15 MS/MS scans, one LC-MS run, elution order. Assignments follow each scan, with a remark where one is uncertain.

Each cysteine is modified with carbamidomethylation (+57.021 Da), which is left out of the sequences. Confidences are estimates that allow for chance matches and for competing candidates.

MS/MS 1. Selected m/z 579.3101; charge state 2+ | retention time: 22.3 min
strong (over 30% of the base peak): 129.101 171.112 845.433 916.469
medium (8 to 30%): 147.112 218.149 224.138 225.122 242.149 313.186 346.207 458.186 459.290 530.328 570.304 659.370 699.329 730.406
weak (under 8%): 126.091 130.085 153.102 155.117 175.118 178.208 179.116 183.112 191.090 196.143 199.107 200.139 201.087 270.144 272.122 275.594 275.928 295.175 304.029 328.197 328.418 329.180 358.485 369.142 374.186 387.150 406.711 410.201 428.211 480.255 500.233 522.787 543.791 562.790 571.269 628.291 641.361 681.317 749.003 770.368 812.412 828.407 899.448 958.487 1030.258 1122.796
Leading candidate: (ac)-AKADAEALQAK (fairly high)
Mods: acetylation on the N-terminus
Explained intensity: 72%
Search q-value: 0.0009
From protein: SprD (sprD, A1E5U4)
Order not shown by the fragments: none
Ion assignments: 129.101 (y1-H2O), 130.085 (y1-NH3), 147.112 (y1), 200.139 (y2-H2O), 201.087 (int(AE)), 218.149 (y2), 224.138 (b2-H2O), 225.122 (b2-NH3), 242.149 (b2), 272.122 (int(AEA)), 295.175 (b3-H2O), 313.186 (b3), 328.197 (y3-H2O), 329.180 (y3-NH3), 346.207 (y3), 387.150 (int(ADAE)), 406.711 (b8++), 410.201 (b4-H2O), 428.211 (b4), 459.290 (y4), 522.787 (y10++), 530.328 (y5), 570.304 (precursor-H2O++), 628.291 (b6), 641.361 (y6-H2O), 659.370 (y6), 681.317 (b7-H2O), 699.329 (b7), 730.406 (y7), 812.412 (b8), 828.407 (y8-NH3), 845.433 (y8), 899.448 (y9-NH3), 916.469 (y9)

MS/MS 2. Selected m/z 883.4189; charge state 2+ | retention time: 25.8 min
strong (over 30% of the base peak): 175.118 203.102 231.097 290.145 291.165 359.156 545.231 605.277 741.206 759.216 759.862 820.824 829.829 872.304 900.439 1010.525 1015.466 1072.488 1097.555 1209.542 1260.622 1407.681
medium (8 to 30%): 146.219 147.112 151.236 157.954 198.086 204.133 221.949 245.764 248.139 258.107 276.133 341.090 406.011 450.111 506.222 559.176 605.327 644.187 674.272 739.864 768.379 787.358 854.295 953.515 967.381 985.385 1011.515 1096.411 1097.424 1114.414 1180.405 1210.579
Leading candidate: TEQFYSGGKYNTVSGK (medium)
Ion assignments: 147.112 (y1), 203.102 (a2), 204.133 (y2), 231.097 (b2), 291.165 (y3), 359.156 (b3), 506.222 (b4), 605.327 (y6), 759.862 (y14-NH3++), 768.379 (y7), 953.515 (y9), 1010.525 (y10), 1097.555 (y11), 1260.622 (y12), 1407.681 (y13)

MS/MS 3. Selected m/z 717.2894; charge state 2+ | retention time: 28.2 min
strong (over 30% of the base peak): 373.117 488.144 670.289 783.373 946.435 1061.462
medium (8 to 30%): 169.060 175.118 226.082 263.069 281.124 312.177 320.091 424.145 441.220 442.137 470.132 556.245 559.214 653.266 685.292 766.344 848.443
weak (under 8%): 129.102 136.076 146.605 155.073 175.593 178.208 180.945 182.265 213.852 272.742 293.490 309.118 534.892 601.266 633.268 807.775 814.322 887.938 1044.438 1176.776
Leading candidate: AN(-nh3)GM(ox)DYLNDEHR (medium)
Ion assignments: 136.076 (imm. Y), 169.060 (b2), 175.118 (y1), 226.082 (b3), 263.069 (int(M(ox)D)), 309.118 (b4-CH4SO), 312.177 (y2), 320.091 (int(GM(ox)D)), 373.117 (b4), 424.145 (b5-CH4SO), 441.220 (y3), 470.132 (b5-H2O), 488.144 (b5), 556.245 (y4), 601.266 (y10-CH4SO++), 633.268 (y10++), 653.266 (y5-NH3), 670.289 (y5), 685.292 (precursor-CH4SO++), 766.344 (y6-NH3), 783.373 (y6), 946.435 (y7), 1044.438 (y8-NH3), 1061.462 (y8)

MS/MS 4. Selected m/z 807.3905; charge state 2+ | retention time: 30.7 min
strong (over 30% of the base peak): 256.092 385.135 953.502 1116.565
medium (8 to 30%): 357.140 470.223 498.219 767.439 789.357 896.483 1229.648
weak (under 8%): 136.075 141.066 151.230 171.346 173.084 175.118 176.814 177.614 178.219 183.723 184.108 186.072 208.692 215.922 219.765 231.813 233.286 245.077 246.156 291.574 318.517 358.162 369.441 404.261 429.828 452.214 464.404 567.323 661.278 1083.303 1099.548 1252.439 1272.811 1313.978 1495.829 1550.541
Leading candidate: (+26)-GGDEIYGESIYTKR (fairly high)
Mods: an acetaldehyde adduct on the N-terminus
Explained intensity: 78%
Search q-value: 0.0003
From protein: TonB-dependent receptor, plug (Fjoh_0928, A5FLE9)
Order not shown by the fragments: G1-G2, S9-I10, T12-K13
Ion assignments: 136.075 (imm. Y), 141.066 (b2), 175.118 (y1), 245.077 (int(DE)), 256.092 (b3), 357.140 (a4), 358.162 (int(DEI)), 385.135 (b4), 404.261 (y3), 470.223 (a5), 498.219 (b5), 567.323 (y4), 661.278 (b6), 767.439 (y6), 896.483 (y7), 953.502 (y8), 1099.548 (y9-NH3), 1116.565 (y9), 1229.648 (y10)

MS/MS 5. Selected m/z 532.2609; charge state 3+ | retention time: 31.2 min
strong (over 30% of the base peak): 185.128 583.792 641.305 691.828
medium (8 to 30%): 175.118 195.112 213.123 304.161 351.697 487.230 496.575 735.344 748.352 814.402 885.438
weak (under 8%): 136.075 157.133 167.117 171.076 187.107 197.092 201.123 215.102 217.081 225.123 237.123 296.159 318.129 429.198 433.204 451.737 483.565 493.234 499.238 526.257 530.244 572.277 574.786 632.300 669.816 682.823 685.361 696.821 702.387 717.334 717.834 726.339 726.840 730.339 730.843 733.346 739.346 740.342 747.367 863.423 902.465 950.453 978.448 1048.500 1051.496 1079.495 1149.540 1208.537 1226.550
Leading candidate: (+26)-VSTDTYAEIREER (fairly high)
Mods: an acetaldehyde adduct on the N-terminus
Explained intensity: 76%
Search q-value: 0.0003
From protein: SusC-like TonB-dependent receptor (Fjoh_0403, A5FMY7)
Order not shown by the fragments: A7-E8, I9-R10
Ion assignments: 136.075 (imm. Y), 175.118 (y1), 185.128 (a2), 195.112 (b2-H2O), 213.123 (b2), 217.081 (int(TD)), 296.159 (b3-H2O), 304.161 (y2), 318.129 (int(TDT)), 351.697 (y5++), 429.198 (b4), 433.204 (y3), 451.737 (y7++), 526.257 (precursor-H2O+++), 530.244 (b5), 572.277 (y4-NH3), 574.786 (y9-H2O++), 583.792 (y9++), 632.300 (y10-H2O++), 641.305 (y10++), 682.823 (y11-H2O++), 685.361 (y5-NH3), 691.828 (y11++), 702.387 (y5), 726.339 (y12-H2O++), 726.840 (y12-H2O++ M+1), 735.344 (y12++), 814.402 (y6-NH3), 885.438 (y7-NH3), 902.465 (y7), 1048.500 (y8-NH3), 1149.540 (y9-NH3)

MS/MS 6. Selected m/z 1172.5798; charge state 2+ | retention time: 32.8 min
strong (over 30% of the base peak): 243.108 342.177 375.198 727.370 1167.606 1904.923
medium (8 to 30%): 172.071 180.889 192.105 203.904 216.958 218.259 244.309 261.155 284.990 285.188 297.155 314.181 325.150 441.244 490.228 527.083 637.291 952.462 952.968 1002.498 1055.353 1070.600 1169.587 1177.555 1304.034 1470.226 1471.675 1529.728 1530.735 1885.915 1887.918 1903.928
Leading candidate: GNAVVPLTGSRN(deam)GAQGQVFDGGNK (fairly high)
Mods: deamidation on N12
Explained intensity: 63%
From protein: Aminopeptidase N-like protein peptidase family M1 (Fjoh_3437, A5FEB2)
Order not shown by the fragments: G1-N2, P6-N12, G13-V18, N23-K24
Ion assignments: 172.071 (b2), 243.108 (b3), 261.155 (y2), 314.181 (a4), 325.150 (b4-NH3), 342.177 (b4), 375.198 (y4), 441.244 (b5), 490.228 (y5), 637.291 (y6), 952.462 (y19++), 952.968 (y19++ M+1), 1167.606 (b12), 1177.555 (y12), 1885.915 (y19-H2O), 1903.928 (y19), 1904.923 (y19 M+1)

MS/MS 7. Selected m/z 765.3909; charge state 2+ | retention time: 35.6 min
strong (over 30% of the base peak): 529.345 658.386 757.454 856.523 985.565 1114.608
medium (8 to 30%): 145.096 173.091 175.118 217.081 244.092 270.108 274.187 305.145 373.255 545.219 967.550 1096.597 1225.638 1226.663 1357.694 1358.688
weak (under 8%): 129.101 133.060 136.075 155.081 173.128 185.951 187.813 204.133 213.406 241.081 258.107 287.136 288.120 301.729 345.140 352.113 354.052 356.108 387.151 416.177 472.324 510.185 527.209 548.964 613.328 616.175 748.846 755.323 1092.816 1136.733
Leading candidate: ATDQEEVVEGVVVR (high)
Mods: none
Explained intensity: 84%
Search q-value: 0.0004
From protein: 30S ribosomal protein S1 (rpsA, A5FG81)
Order not shown by the fragments: A1-T2
Ion assignments: 145.096 (a2), 155.081 (b2-H2O), 173.091 (b2), 175.118 (y1), 217.081 (int(TD)), 244.092 (int(DQ)), 258.107 (int(QE)), 270.108 (b3-H2O), 274.187 (y2), 288.120 (b3), 345.140 (int(TDQ)), 373.255 (y3), 387.151 (int(QEE)), 416.177 (b4), 472.324 (y4), 527.209 (b5-H2O), 529.345 (y5), 545.219 (b5), 613.328 (y11-NH3++), 658.386 (y6), 755.323 (b7-H2O), 757.454 (y7), 856.523 (y8), 967.550 (y9-H2O), 985.565 (y9), 1096.597 (y10-H2O), 1114.608 (y10), 1225.638 (y11-NH3), 1357.694 (y12), 1358.688 (y12 M+1)

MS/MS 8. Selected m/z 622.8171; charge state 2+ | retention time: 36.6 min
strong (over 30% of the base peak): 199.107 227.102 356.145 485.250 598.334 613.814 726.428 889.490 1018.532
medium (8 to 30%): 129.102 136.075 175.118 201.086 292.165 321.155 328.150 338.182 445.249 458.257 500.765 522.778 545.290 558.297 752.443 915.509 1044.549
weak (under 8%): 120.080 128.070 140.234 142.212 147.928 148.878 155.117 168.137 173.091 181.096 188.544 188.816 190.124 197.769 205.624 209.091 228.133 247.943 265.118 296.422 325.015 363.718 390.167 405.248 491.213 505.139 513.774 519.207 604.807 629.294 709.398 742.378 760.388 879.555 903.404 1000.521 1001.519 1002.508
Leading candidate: (+26)-EAEYKLFYR (fairly high)
Mods: an acetaldehyde adduct on the N-terminus
Explained intensity: 81%
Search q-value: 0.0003
From protein: Peptidase family M28 (Fjoh_0454, A5FMS1)
Order not shown by the fragments: none
Ion assignments: 120.080 (imm. F), 128.070 (a1), 136.075 (imm. Y), 173.091 (int(AE-CO)), 175.118 (y1), 199.107 (a2), 201.086 (int(AE)), 209.091 (b2-H2O), 227.102 (b2), 292.165 (int(YK)), 321.155 (y2-NH3), 328.150 (a3), 338.182 (y2), 356.145 (b3), 363.718 (y5++), 405.248 (int(YKL)), 445.249 (y6++), 485.250 (y3), 491.213 (a4), 500.765 (y7-H2O++), 519.207 (b4), 545.290 (y8++), 598.334 (y4), 613.814 (precursor-H2O++), 629.294 (b5-H2O), 709.398 (y5-NH3), 726.428 (y5), 742.378 (b6-H2O), 760.388 (b6), 889.490 (y6), 1000.521 (y7-H2O), 1018.532 (y7)

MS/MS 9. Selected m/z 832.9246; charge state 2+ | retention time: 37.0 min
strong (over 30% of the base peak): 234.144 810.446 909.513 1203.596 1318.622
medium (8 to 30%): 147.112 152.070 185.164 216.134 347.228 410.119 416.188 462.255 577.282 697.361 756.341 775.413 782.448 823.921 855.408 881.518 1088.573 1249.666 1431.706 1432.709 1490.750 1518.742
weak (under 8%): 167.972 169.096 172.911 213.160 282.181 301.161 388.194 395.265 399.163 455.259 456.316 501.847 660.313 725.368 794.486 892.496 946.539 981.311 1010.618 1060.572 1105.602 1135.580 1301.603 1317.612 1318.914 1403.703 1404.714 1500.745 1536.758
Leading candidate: no confident match

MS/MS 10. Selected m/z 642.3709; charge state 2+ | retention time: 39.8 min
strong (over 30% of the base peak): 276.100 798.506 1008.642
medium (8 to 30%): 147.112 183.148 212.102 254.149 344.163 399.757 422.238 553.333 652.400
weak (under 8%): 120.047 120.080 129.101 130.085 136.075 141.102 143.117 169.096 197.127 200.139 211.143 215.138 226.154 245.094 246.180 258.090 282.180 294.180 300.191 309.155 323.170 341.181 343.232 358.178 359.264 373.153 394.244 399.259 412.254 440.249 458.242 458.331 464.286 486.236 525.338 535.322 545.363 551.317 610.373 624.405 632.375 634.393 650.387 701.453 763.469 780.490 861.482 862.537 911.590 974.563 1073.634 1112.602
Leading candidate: AGM(ox)PLPGVSVLVK (high)
Mods: oxidation on M3
Explained intensity: 79%
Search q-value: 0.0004
From protein: SusC-like TonB-dependent receptor (Fjoh_0403, A5FMY7)
Order not shown by the fragments: A1-M3, G7-V8
Ion assignments: 129.101 (y1-H2O), 130.085 (y1-NH3), 147.112 (y1), 183.148 (int(PL-CO)), 211.143 (int(PL)), 212.102 (b3-CH4SO), 245.094 (int(M(ox)P)), 246.180 (y2), 254.149 (int(PGV)), 258.090 (b3-H2O), 276.100 (b3), 282.180 (int(SVL-H2O)), 300.191 (int(SVL)), 309.155 (b4-CH4SO), 341.181 (int(PGVS)), 358.178 (int(M(ox)PL)), 359.264 (y3), 373.153 (b4), 399.259 (int(VSVL)), 399.757 (y8++), 422.238 (b5-CH4SO), 440.249 (int(PGVSV)), 458.242 (a5), 458.331 (y4), 464.286 (int(PLPGV)), 486.236 (b5), 545.363 (y5), 551.317 (int(PLPGVS)), 553.333 (int(PGVSVL)), 610.373 (precursor-CH4SO++), 701.453 (y7), 780.490 (y8-H2O), 798.506 (y8), 861.482 (b10-CH4SO), 911.590 (y9), 974.563 (b11-CH4SO), 1008.642 (y10), 1073.634 (b12-CH4SO)

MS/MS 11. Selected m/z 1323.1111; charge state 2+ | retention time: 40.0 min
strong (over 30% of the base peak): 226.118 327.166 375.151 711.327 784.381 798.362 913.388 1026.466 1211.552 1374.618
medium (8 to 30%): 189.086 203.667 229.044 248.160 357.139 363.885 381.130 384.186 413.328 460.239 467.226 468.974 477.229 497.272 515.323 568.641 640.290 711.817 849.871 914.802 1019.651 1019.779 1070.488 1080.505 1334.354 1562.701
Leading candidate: TSADIPQTGITADYGQIN(deam)SAYNDTK (fairly high)
Mods: deamidation on N18
Explained intensity: 66%
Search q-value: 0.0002
From protein: Heavy metal efflux pump, CzcA family (Fjoh_4462, A5FBE9)
Order not shown by the fragments: T1-S2, A3-D4, I5-D13, G15-Q16, N22-D23, T24-K25
Ion assignments: 189.086 (b2), 226.118 (int(PQ)), 248.160 (y2), 327.166 (int(PQT)), 357.139 (b4-H2O), 375.151 (b4), 384.186 (int(PQTG)), 477.229 (y4), 497.272 (int(PQTGI)), 640.290 (y5), 711.327 (y6), 798.362 (y7), 913.388 (y8), 1026.466 (y9), 1070.488 (y20-H2O++), 1211.552 (y11), 1374.618 (y12)

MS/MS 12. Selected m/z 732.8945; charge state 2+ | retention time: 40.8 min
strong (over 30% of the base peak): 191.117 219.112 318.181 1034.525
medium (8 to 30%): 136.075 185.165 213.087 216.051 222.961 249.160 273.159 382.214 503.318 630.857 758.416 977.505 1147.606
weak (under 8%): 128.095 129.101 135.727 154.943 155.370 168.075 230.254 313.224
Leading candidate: FAVIGGGSW(ox)ATAIAK (very low)
Ion assignments: 129.101 (y1-H2O), 191.117 (a2), 219.112 (b2), 313.224 (y3-H2O), 318.181 (b3), 503.318 (y5), 758.416 (y7-H2O), 977.505 (y10), 1034.525 (y11), 1147.606 (y12)

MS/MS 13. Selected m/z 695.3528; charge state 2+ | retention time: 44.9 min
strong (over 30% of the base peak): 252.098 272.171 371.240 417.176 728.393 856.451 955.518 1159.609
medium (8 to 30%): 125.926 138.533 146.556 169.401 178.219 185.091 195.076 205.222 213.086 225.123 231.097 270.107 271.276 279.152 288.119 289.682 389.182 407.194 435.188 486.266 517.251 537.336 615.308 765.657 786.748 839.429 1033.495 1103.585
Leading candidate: (ac)-STGFVQLEDVPR (medium)
Ion assignments: 213.086 (b2-H2O), 231.097 (b2), 270.107 (b3-H2O), 272.171 (y2), 288.119 (b3), 371.240 (y3), 407.194 (a4), 417.176 (b4-H2O), 435.188 (b4), 486.266 (y4), 615.308 (y5), 728.393 (y6), 839.429 (y7-NH3), 856.451 (y7), 955.518 (y8), 1159.609 (y10)

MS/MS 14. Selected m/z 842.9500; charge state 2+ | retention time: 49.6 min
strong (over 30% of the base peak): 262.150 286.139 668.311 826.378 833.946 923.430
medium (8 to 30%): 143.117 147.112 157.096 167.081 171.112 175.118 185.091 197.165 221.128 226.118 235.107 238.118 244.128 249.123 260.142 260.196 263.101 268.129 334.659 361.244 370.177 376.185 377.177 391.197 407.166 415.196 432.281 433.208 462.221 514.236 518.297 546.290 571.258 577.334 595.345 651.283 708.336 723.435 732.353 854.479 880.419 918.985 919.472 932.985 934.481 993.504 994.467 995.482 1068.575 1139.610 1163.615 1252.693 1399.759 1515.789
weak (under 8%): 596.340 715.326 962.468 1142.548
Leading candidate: (ac)-KDFLADVMKYATIK (fairly high)
Mods: acetylation on the N-terminus
Explained intensity: 37%
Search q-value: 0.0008
From protein: Porin (Fjoh_1779, A5FJ03)
Order not shown by the fragments: none
Ion assignments: 143.117 (a1), 147.112 (y1), 171.112 (b1), 260.196 (y2), 268.129 (b2-H2O), 286.139 (b2), 361.244 (y3), 376.185 (int(DFL)), 415.196 (b3-H2O), 432.281 (y4), 433.208 (b3), 518.297 (a4), 546.290 (b4), 577.334 (y5-H2O), 595.345 (y5), 715.326 (b6-NH3), 723.435 (y6), 732.353 (b6), 833.946 (precursor-H2O++), 854.479 (y7), 962.468 (b8), 1068.575 (y9), 1139.610 (y10), 1252.693 (y11), 1399.759 (y12)

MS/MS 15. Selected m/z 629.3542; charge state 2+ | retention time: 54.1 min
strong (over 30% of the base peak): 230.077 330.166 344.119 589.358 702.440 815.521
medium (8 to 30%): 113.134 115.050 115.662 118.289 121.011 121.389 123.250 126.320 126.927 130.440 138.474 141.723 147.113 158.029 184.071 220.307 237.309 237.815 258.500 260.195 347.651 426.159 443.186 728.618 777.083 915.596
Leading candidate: NN(deam)NVLLSELLK (medium) / N(deam)NNVLLSELLK (very low)
From protein: GldB (gldB, A5FJ02)
Ion assignments for the first candidate: 147.113 (y1), 230.077 (b2), 260.195 (y2), 330.166 (int(LSE)), 344.119 (b3), 426.159 (b4-NH3), 443.186 (b4), 589.358 (y5), 702.440 (y6), 815.521 (y7)

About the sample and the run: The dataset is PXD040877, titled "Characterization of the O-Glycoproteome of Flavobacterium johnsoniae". The sample originates from Flavobacterium johnsoniae UW101. Recorded for this sample: strain: UW101; extract: SDS-PAGE gel bands, trypsin digest. Peptides were produced with trypsin as the protease. Instrument | Orbitrap Fusion Lumos.